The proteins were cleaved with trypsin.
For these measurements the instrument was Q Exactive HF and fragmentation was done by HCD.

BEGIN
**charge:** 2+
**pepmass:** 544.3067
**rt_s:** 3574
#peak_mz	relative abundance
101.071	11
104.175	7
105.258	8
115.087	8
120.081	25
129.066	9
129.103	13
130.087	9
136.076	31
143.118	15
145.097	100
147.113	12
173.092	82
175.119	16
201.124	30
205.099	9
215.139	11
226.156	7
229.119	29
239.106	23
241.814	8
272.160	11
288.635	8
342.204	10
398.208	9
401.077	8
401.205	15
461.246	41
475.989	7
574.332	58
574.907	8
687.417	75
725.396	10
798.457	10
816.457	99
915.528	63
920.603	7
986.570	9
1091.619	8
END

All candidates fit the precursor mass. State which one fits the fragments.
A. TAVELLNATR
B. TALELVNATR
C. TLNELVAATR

Pick A, TAVELLNATR. b and y ions matched to peaks: 10 for A, 5 for B and 3 for C.

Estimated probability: 99%
Matched peaks: 145.097 = a2 | 173.092 = b2 | 175.119 = y1 | 201.124 = internal VE-CO | 229.119 = internal VE | 272.160 = b3 | 342.204 = internal VEL | 401.205 = b4 | 461.246 = y4 | 574.332 = y5 | 687.417 = y6 | 798.457 = y7-H2O | 816.457 = y7 | 915.528 = y8 | 986.570 = y9